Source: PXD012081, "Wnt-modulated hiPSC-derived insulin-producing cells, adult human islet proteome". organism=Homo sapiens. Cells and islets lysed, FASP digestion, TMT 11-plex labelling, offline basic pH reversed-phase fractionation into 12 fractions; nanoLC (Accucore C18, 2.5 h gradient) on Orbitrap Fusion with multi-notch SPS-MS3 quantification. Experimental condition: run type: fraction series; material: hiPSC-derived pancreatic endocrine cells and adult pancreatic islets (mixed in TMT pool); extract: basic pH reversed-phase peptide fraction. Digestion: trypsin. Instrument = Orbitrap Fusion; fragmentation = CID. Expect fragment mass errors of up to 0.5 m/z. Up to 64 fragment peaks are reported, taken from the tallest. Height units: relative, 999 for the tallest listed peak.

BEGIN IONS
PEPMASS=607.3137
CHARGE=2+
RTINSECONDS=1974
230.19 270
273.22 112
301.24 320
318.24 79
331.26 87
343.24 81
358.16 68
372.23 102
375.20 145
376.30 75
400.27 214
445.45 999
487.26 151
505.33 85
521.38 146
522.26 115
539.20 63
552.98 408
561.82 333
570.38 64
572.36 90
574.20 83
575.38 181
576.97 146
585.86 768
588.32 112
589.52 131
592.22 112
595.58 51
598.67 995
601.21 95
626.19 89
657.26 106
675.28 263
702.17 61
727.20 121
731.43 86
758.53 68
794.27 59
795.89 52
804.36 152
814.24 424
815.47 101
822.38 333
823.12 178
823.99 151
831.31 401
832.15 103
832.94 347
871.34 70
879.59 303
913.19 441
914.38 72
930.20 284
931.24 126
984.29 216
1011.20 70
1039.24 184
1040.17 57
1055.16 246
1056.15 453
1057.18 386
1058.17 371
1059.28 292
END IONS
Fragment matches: precursor-H2O++ at 598.67 | y8 at 913.19 | y7 at 814.24 | b6 at 822.38 | b1 at 301.24 | b7 at 879.59 | b5 at 675.28 | b2 at 400.27 | b8 at 1039.24 | b6-H2O at 804.36 | b3 at 487.26 | y6 at 727.20 | b4 at 588.32 | a1 at 273.22 | b5-H2O at 657.26 | a2 at 372.23 | y5 at 626.19 | y2-NH3 at 318.24 | y8 isotope at 914.38 | b4-H2O at 570.38 | y4 at 539.20 | a6 at 794.27 | b8 isotope at 1040.17
Likeliest peptide: [TMT6plex]-AVSTSFGC[Carbamidomethyl]R (high)
Elemental formula: C48[13C]4H85N14[15N]O16S
Calculated mass: 1212.6124 Da
Mass error: +0.4 ppm
Share of listed intensity explained: 36%
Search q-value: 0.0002
Source protein: Disco-interacting protein 2 homolog C (DIP2C, Q9Y2E4)
Location: 1292-1300
Species: Homo sapiens
Measured neutral mass: 1212.613 Da